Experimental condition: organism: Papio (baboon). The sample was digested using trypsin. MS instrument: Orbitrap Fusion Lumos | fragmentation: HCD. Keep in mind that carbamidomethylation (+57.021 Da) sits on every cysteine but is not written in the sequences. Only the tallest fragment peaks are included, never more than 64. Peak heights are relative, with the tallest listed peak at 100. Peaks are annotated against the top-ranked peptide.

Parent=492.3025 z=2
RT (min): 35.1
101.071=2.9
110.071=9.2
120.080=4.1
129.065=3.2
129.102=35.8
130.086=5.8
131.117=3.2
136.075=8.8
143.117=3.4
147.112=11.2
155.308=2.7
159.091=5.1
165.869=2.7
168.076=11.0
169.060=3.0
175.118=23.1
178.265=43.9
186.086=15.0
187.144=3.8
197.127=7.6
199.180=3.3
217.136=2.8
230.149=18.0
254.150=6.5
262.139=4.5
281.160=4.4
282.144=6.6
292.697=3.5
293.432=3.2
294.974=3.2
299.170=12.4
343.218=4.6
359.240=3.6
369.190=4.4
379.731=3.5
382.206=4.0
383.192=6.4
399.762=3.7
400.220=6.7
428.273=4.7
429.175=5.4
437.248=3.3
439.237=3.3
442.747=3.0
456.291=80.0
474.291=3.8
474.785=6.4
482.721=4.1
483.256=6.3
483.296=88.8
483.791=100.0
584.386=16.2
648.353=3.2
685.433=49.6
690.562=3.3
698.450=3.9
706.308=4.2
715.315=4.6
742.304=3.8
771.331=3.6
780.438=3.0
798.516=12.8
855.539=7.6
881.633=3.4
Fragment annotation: 175.118 = y1 | 685.433 = y6 | 343.218 = y6++ | 798.516 = y7 | 399.762 = y7++ | 855.539 = y8 | 428.273 = y8++ | 129.065 = b2 | 186.086 = b3 | 299.170 = b4 | 168.076 = b3-H2O | 281.160 = b4-H2O | 101.071 = a2 | 483.296 = precursor-H2O++ | 483.791 = precursor-NH3++
Ranking:
* GAGLVQAVLR, probability 0.90
Measured neutral mass: 982.590 Da